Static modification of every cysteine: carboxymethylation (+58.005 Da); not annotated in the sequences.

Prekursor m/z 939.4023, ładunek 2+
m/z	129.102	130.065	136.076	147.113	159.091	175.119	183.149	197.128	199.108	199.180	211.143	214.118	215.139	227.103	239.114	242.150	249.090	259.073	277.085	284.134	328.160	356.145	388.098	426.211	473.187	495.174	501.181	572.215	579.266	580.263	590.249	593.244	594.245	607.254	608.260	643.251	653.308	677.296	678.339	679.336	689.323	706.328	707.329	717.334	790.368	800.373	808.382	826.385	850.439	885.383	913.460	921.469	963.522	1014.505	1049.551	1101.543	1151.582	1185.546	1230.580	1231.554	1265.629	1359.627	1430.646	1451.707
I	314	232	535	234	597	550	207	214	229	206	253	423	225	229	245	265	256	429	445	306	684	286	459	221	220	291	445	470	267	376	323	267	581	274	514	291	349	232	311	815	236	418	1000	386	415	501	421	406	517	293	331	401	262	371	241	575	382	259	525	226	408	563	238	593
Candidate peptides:
1. M[+15.9949]EGNAEESTLFCFAVR, 99%
Elemental formula: C79H120N20O29S2
Monoisotopic mass: 1876.7971 Da
Matched intensity: 27%
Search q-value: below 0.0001
Neutral mass: 1876.790 Da
Matched peaks:
mz,ion
175.119,y1
653.308,y5
800.373,y6
913.460,y7
1014.505,y8
1101.543,y9
1230.580,y10
1359.627,y11
1430.646,y12
277.085,b2
707.329,y12-NH3^2
259.073,b2-H2O
501.181,b5-H2O
249.090,a2
Probable co-eluting peptide: VNNVWNGMIGEVVYQR [z=2] - b2 214.118, b3 328.160, y7 850.439, y8 963.522, y10 1151.582, y11 1265.629, y12 1451.707

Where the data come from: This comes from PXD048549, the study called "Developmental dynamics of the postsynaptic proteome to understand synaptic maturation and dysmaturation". The study's record names Callithrix jacchus and Mus musculus. Experimental condition: health: normal; time: adult; extract: postsynaptic density fraction. Protease for the digest: trypsin. Instrument: Q Exactive HF-X, HCD.